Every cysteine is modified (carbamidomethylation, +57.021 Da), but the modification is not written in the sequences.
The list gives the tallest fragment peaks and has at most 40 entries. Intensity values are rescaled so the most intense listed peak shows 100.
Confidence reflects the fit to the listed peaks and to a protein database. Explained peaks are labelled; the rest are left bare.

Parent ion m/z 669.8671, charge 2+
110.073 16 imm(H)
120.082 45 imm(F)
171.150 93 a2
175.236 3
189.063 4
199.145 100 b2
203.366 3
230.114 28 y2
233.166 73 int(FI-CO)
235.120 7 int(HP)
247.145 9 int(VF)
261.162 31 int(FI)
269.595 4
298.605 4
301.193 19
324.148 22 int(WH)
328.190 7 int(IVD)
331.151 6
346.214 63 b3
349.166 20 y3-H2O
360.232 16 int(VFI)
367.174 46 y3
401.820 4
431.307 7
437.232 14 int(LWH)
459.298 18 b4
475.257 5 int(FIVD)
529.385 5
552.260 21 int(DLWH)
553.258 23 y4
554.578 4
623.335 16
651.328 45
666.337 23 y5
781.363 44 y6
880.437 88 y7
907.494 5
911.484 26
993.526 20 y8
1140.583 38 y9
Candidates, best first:
1) VVFIVDLWHPN - 99%
Chemical formula: C66H95N15O15; Monoisotopic mass: 1337.7132 Da; Precursor error: +4.8 ppm; Backbone bonds with an ion: 8 of 10; Precursor neutral mass: 1337.720 Da

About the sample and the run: This one is from Homo sapiens. Fragmentation | HCD.